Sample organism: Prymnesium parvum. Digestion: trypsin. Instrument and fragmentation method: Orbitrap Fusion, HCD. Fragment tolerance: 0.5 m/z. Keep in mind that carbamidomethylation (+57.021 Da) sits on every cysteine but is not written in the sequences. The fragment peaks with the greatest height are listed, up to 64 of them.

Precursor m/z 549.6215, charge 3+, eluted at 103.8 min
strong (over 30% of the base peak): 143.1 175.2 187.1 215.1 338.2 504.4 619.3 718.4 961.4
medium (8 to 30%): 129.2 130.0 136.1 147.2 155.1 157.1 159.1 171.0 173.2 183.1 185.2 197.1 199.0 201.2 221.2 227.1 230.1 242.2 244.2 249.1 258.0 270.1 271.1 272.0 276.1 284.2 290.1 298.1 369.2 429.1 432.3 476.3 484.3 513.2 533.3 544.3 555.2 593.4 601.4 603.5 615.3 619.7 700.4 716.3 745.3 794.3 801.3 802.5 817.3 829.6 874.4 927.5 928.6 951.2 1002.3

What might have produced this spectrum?
ITLTDAASGVVDTIDR (prob. 0.99)

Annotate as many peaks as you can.
y1-H2O at 157.1 | y1 at 175.2 | a2 at 187.1 | b2-H2O at 197.1 | b2 at 215.1 | y2 at 290.1 | y4 at 504.4 | b5 at 544.3 | b6 at 615.3 | y5 at 619.3 | y6-H2O at 700.4 | y6 at 718.4 | y7 at 817.3 | y8 at 874.4 | y9 at 961.4

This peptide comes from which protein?
Ubiquitin-like domain-containing protein (AB1Y20_010849, A0AB34IT94), residues 59 to 74.

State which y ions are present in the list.
y1, y2, y4, y5, y6, y7, y8 and y9.

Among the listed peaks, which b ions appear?
b2, b5 and b6.